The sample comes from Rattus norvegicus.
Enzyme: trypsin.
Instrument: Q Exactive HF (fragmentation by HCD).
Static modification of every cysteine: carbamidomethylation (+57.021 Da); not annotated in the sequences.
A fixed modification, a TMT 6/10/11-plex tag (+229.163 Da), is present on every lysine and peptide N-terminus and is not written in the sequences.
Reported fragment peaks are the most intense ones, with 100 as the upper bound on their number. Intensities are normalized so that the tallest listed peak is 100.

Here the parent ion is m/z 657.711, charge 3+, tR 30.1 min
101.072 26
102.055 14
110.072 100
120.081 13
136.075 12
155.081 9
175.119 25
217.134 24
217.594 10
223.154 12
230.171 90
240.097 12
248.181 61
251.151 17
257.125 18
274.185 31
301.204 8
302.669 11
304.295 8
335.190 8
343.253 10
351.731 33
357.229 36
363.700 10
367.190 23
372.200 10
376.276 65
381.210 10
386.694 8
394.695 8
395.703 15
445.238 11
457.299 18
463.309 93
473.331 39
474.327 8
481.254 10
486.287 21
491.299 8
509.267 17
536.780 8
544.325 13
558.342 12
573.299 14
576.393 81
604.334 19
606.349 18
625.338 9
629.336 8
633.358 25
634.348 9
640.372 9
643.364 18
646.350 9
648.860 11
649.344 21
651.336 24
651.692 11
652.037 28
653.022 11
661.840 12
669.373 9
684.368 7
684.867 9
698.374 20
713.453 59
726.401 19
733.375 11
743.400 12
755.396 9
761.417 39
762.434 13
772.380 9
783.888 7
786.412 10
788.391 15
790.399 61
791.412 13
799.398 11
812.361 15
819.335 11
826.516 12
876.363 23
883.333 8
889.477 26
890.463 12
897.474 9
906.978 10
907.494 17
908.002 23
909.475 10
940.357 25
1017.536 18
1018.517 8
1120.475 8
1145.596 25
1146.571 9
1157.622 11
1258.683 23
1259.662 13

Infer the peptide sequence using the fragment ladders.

The precursor at m/z 657.711, charge 3+, has a neutral mass of 1970.111 Da.

From a start of water plus a proton (19.018), the y ions read from the C-terminal end:
y1 376.276: +357.258 = K(+229.16)
y2 463.309: +87.033 = S
y3 576.393: +113.084 = L/I
y4 713.453: +137.060 = H
Mass difference, last y ion to MH+: 1257.67 = unidentified residues

b fragments, read from the N-terminus, starting with one proton (1.007):
b2 486.287: +485.280 = a mass that would fit Q + Q, after taking off the terminal +229.16
b3 633.358: +147.071 = F
b4 761.417: +128.059 = Q
b5 889.477: +128.060 = Q
b6 1017.536: +128.059 = Q
b7 1145.596: +128.060 = Q
b8 1258.683: +113.087 = L/I

That gives [485.280]FQQQQLHLSK; these steps do not settle the rest. L = Leu or Ile.

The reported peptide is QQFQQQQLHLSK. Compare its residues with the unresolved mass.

485.280 Da is (tmt)-QQ, whose residues add up to 485.280.
Total: 1970.110 Da calculated, 1970.111 Da from the precursor.

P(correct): 99%
Assigned peaks: 376.28 y(1) +K, 463.31 y(2) +S, 576.39 y(3) +L, 713.45 y(4) +H, 357.23 y(4)++, 486.29 b(2) +QQ, 633.36 b(3) +F, 761.42 b(4) +Q, 889.48 b(5) +Q, 1017.54 b(6) +Q, 1145.60 b(7) +Q, 1258.68 b(8) +L, 698.37 b(9)++ +H, 223.15 y(2)-H2O++, 743.40 b(4)-H2O, 652.04 precursor-NH3+++, 101.07 Imm-Q, 110.07 Imm-H, 120.08 Imm-F, 230.17 whole tag